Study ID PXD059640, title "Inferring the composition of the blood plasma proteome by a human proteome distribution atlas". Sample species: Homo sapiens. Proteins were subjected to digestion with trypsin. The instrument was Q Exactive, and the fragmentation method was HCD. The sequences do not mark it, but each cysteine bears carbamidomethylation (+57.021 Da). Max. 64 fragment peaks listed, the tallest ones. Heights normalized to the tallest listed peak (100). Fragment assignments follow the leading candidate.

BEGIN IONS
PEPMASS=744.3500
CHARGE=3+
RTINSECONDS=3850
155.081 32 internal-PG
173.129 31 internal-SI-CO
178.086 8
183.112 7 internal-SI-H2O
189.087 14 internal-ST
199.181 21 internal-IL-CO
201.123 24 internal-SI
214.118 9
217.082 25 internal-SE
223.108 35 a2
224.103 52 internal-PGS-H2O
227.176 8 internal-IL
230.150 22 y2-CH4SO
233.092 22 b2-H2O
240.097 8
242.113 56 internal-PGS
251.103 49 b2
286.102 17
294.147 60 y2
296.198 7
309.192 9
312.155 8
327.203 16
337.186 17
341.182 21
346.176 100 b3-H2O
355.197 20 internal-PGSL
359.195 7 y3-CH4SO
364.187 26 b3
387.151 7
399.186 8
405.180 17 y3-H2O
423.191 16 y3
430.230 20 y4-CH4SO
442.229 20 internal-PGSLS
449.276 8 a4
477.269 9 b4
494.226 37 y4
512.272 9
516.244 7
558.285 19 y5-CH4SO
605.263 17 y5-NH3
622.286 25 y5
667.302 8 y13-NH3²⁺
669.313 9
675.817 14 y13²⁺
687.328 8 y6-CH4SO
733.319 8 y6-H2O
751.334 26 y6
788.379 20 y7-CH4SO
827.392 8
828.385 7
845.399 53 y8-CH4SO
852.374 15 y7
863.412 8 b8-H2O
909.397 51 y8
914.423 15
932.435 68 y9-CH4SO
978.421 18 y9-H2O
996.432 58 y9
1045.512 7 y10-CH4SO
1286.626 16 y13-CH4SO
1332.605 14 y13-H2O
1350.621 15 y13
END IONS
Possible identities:
1) YSILSESTPGSLSGTEQAEM[Oxidation]K | 0.99
Molecular formula: C93H151N23O38S; Monoisotopic mass: 2230.0311 Da; Error: -1.3 ppm; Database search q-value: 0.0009; Source protein: Ankyrin-1 (ANK1, P16157); Position in protein: 1386-1406; Species: Homo sapiens; Measured neutral mass: 2230.028 Da